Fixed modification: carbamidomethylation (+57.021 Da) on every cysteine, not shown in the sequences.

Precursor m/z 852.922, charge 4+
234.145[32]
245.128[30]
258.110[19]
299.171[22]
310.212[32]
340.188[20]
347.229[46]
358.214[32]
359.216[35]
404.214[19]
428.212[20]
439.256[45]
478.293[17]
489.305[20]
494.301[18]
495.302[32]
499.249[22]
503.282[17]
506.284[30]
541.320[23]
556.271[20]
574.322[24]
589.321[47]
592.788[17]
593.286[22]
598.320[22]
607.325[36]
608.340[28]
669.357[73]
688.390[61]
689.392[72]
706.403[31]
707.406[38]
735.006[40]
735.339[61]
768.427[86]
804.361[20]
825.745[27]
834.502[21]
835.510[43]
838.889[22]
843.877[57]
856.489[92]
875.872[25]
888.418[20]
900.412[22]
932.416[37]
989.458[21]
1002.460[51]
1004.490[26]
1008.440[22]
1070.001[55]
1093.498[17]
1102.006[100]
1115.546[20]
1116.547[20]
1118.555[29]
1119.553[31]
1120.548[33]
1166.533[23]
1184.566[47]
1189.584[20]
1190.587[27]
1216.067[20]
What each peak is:
m/z 404.214: y3 +QEK
m/z 503.282: y4 +V
m/z 574.322: y5 +A
m/z 875.872: y16^2
m/z 932.416: y17^2 +L
m/z 1102.006: y20^2 +PEI
m/z 735.006: y20^3
m/z 1166.533: y21^2 +E
m/z 1216.067: y22^2 +V
m/z 299.171: b3 +AVQ
m/z 428.212: b4 +E
m/z 499.249: b5 +A
m/z 556.271: b6 +G
m/z 669.357: b7 +L
m/z 768.427: b8 +V
m/z 1115.546: b21^2
m/z 843.877: y16-CH4SO^2
m/z 900.412: y17-CH4SO^2
m/z 1070.001: y20-CH4SO^2
m/z 1093.498: y20-NH3^2
m/z 258.110: int. EAG
m/z 310.212: int. LVP
m/z 340.188: int. PEI
m/z 439.256: int. PIVE
m/z 735.339: y20^3 M+1
First choice: AVQEAGLVPIVEPEILM(+15.99)DGDHNM(+15.99)ATTAAVQEK - 90%
Modifications: oxidation on M17 and oxidation on M23
Calculated mass: 3407.6589 Da
Cleavages seen: 15 of 31
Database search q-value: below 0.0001
Residues the ladder does not order: A1-Q3, P9-I10, P13-I15, M17-H21, N22-A27, Q30-K32

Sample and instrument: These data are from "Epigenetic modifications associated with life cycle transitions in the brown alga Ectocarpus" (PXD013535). The specimen is from Ectocarpus siliculosus. The sample: strain: Ec32; material: histones from isolated nuclei; extract: acid-extracted histones, SDS-PAGE gel band, protease digest. Peptides were generated by digestion with trypsin. The spectra come from Q Exactive HF-X, and fragmentation was by HCD.